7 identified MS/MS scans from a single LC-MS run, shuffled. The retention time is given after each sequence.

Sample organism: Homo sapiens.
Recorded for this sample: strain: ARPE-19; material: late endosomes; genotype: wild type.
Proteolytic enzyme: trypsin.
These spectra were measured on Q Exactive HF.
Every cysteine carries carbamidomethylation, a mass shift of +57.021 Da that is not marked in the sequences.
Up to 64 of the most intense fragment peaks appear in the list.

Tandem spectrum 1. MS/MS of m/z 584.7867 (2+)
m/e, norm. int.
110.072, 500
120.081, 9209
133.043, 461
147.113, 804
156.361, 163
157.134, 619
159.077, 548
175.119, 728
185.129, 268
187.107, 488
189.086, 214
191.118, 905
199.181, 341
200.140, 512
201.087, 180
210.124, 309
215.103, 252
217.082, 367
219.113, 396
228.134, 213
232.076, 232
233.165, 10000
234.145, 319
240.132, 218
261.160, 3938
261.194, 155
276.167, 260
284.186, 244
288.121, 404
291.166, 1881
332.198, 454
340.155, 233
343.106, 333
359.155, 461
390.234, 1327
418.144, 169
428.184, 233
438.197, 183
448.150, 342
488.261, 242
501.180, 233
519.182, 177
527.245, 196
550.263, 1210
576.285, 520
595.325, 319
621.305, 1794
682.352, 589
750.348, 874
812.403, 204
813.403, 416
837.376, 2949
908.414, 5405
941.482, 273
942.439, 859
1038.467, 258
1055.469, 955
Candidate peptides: {"LFASEACVGSK": "very strong"}
Peak assignments:
120.081  immonium F
133.043  immonium C(cam)
147.113  y1
159.077  internal-AS
189.086  internal-SE-CO
191.118  internal-FA-CO
201.087  internal-EA
217.082  internal-SE
219.113  internal-FA
232.076  internal-AC
233.165  a2
234.145  y2
261.160  b2
288.121  internal-ASE
291.166  y3
332.198  b3
359.155  internal-ASEA
390.234  y4
448.150  internal-SEAC
550.263  y5
621.305  y6
750.348  y7
837.376  y8
908.414  y9
1038.467  y10-NH3
1055.469  y10
RT (min): 30.2

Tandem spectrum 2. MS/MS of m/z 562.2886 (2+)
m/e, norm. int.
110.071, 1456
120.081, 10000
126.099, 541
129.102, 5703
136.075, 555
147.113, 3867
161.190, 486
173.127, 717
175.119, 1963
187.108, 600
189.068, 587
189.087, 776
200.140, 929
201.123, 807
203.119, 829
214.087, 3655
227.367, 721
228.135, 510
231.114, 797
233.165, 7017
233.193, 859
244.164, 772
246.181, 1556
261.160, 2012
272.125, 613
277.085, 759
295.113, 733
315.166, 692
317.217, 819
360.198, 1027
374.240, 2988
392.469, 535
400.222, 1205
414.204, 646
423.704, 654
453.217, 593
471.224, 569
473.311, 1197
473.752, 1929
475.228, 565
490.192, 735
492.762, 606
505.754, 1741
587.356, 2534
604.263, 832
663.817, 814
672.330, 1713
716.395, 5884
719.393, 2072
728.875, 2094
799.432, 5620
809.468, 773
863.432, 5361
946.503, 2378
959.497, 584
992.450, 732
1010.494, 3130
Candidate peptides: {"IFM(+15.99)ENVGAVK": "strong"}
Peak assignments:
120.081  immonium F
129.102  y1-H2O
147.113  y1
228.135  internal-VGA
233.165  a2
246.181  y2
261.160  b2
277.085  internal-M(+15.99)E
295.113  internal-FM(+15.99)
317.217  y3
374.240  y4
423.704  y8-NH3^2+
473.311  y5
473.752  y9-CH4SO^2+
505.754  y9^2+
587.356  y6
716.395  y7
799.432  y8-CH4SO
863.432  y8
946.503  y9-CH4SO
1010.494  y9
RT (min): 32.1

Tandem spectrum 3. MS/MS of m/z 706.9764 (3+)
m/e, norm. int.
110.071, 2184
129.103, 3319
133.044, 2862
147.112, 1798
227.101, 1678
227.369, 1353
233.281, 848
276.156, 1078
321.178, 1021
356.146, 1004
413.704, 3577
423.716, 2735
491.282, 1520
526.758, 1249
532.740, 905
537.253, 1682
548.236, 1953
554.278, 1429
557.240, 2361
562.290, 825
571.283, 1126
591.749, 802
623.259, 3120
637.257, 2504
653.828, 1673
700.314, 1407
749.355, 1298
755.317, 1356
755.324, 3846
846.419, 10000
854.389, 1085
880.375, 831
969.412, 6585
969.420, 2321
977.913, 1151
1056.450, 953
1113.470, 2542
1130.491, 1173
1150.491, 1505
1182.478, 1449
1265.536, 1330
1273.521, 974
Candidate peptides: {"HRQDW(+31.99)VDSGCPEESKEK": "strong"}
Peak assignments:
110.071  immonium H
129.103  y1-H2O
133.044  immonium C(cam)
147.112  y1
227.101  internal-PE
276.156  y2
356.146  internal-PEE
423.716  y7^2+
491.282  y4
537.253  b4
548.236  b9-H2O^2+
557.240  b9^2+
637.257  b10^2+
700.314  internal-PEESKE
749.355  y6
755.324  b5
846.419  y7
854.389  b6
969.420  b7
977.913  b16-H2O^2+
1056.450  b8
1113.470  b9
1150.491  y10
1265.536  y11
1273.521  b10
RT (min): 20.1

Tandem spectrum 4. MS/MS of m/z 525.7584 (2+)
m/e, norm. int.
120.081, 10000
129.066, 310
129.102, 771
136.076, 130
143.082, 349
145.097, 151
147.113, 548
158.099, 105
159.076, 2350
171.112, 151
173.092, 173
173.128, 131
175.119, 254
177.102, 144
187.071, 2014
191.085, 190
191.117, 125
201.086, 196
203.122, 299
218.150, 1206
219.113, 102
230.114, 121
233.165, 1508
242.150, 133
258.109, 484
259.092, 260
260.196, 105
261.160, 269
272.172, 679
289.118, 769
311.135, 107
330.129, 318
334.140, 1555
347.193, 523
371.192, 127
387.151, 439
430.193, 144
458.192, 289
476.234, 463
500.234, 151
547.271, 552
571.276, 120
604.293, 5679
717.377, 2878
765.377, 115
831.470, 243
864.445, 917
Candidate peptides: {"DAFLGAEEAK": "very strong"}
Peak assignments:
120.081  immonium F
129.066  internal-GA
129.102  y1-H2O
147.113  y1
159.076  a2
171.112  internal-LG
173.092  internal-AE-CO
187.071  b2
191.117  internal-AF-CO
201.086  internal-AE
218.150  y2
219.113  internal-AF
233.165  internal-FL-CO
242.150  internal-LGA
258.109  internal-GAE
259.092  internal-EE
261.160  internal-FL
330.129  internal-AEE
334.140  b3
347.193  y3
371.192  internal-LGAE
387.151  internal-GAEE
476.234  y4
547.271  y5
604.293  y6
717.377  y7
864.445  y8
RT (min): 33.0

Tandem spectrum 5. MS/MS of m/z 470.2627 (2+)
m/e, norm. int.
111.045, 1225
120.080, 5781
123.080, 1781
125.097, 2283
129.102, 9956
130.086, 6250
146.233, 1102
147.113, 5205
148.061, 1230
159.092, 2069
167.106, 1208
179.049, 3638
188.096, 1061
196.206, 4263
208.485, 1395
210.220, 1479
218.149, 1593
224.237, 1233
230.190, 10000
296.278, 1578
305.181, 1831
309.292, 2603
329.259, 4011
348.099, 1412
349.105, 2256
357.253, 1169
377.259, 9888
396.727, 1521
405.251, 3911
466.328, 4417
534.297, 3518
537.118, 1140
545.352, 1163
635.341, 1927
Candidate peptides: {"KYIETSAK": "very strong"}
Peak assignments:
129.102  y1-H2O
130.086  y1-NH3
147.113  y1
218.149  y2
305.181  y3
377.259  a3
405.251  b3
534.297  b4
635.341  b5
RT (min): 79.0

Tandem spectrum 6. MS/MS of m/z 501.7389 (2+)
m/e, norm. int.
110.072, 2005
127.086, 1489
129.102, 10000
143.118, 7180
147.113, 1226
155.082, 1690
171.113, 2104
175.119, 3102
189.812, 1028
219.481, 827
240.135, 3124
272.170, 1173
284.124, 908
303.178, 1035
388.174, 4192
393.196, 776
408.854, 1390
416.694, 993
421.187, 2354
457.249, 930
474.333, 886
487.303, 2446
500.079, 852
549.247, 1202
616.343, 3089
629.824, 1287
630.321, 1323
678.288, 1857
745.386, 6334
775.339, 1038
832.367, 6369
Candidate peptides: {"AVGPEQGGCK": "very strong"}
Peak assignments:
129.102  y1-H2O
143.118  a2
147.113  y1
171.113  b2
284.124  internal-GPE
388.174  y7^2+
421.187  y4
549.247  y5
678.288  y6
775.339  y7
832.367  y8
RT (min): 17.0

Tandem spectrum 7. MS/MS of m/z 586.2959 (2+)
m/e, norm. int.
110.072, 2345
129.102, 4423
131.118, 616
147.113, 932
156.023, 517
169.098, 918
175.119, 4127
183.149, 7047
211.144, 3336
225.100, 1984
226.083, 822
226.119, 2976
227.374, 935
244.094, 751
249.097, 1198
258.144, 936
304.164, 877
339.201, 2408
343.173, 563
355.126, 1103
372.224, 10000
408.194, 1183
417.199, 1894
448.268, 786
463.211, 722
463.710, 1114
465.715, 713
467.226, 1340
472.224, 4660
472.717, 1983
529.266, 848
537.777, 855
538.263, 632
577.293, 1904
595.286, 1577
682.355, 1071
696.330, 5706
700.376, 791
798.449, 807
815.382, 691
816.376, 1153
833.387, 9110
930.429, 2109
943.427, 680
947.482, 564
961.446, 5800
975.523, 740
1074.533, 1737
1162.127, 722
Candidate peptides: {"PLQHTQYER": "very strong"}
Peak assignments:
110.072  immonium H
175.119  y1
183.149  a2
211.144  b2
304.164  y2
339.201  b3
408.194  y6-H2O^2+
417.199  y6^2+
467.226  y3
472.224  y7-H2O^2+
472.717  y7-NH3^2+
537.777  y8^2+
577.293  prec-H2O^2+
595.286  y4
696.330  y5
815.382  y6-H2O
833.387  y6
943.427  y7-H2O
961.446  y7
1074.533  y8
RT (min): 19.1